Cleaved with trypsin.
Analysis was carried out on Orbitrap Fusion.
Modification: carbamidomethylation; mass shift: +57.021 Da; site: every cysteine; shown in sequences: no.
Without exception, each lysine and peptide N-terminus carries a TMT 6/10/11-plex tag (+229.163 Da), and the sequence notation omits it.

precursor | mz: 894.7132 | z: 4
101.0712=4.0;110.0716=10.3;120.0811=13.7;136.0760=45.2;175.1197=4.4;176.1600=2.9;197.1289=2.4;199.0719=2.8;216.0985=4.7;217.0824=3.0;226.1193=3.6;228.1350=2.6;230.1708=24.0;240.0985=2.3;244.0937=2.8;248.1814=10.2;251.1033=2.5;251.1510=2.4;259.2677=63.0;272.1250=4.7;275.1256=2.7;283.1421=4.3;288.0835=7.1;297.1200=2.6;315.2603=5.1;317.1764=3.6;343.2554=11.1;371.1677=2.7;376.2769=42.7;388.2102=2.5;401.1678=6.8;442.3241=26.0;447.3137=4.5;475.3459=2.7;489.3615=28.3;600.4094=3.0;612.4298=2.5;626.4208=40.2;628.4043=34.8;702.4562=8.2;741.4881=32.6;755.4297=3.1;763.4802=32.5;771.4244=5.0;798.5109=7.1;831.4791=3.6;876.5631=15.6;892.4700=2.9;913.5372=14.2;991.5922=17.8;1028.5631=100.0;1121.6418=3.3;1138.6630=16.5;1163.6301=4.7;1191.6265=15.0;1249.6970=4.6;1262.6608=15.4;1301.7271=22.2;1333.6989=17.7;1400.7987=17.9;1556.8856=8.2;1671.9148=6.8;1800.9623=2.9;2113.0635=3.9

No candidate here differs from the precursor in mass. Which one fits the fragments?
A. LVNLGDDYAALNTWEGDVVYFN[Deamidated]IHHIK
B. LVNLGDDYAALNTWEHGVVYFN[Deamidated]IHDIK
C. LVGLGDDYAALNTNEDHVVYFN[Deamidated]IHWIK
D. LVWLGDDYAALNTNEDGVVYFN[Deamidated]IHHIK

It is D, LVWLGDDYAALNTNEDGVVYFN[Deamidated]IHHIK. Matched b and y ion counts: 13 for A, 6 for B, 6 for C and 22 for D.

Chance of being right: 0.90
Marked peaks: Imm-H 110.0716, Imm-F 120.0811, Imm-Y 136.0760, int. NT 216.0985, int. LN 228.1350, whole tag 230.1708, int. NE 244.0937, int. IH 251.1510, int. DGV 272.1250, int. HH 275.1256, int. GDD 288.0835, a1 315.2603, b1 343.2554, y1 376.2769, int. IHH 388.2102, int. LGDD 401.1678, b2 442.3241, y2 489.3615, a3 600.4094, y3 626.4208, b3 628.4043, b4 741.4881, y4 763.4802, b5 798.5109, y5 876.5631, y13-NH3++ 892.4700, b6 913.5372, y6 991.5922, b7 1028.5631, y7-NH3 1121.6418, y7 1138.6630, a8 1163.6301, b8 1191.6265, b9 1262.6608, y8 1301.7271, b10 1333.6989, y9 1400.7987, y11 1556.8856, y12 1671.9148, y13 1800.9623, y16-NH3 2113.0635